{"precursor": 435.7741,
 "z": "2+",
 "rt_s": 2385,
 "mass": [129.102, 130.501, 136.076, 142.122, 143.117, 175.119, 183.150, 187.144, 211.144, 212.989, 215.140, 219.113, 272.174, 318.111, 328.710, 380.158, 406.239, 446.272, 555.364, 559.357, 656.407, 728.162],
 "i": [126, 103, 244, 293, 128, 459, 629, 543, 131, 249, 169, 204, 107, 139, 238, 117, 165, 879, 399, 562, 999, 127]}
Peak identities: 175.119 = y1; 183.150 = internal PL-CO; 187.144 = a2; 211.144 = internal PL; 215.140 = b2; 328.710 = y6++; 446.272 = y4; 559.357 = y5; 656.407 = y6
Top candidate: ITPLGTLR (prob. 0.95)
PTMs: none | Elemental formula: C39H71N11O11 | Calculated mass: 869.5335 Da | Precursor error: +0.2 ppm | Explained intensity: 66% | Backbone bonds with an ion: 4 of 7 | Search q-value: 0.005 | Source protein: Anaerobic glycerol-3-phosphate dehydrogenase subunit B (glpB, Q8XE13) | Observed mass: 869.534 Da | Residues the ladder does not order: I1-T2, G5-L7

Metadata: The study compares protein extraction methods for metaproteomics of reclaimed water biofilms. Six methods (B-PER, RIPA, PreOmics, SDS, AllPrep, Urea) were tested on a mixed culture of four bacteria, and the best four were then applied to non-chlorinated and chlorinated treated wastewater effluent biofilms. Cleaved with trypsin. The measurements were made on Q Exactive HF.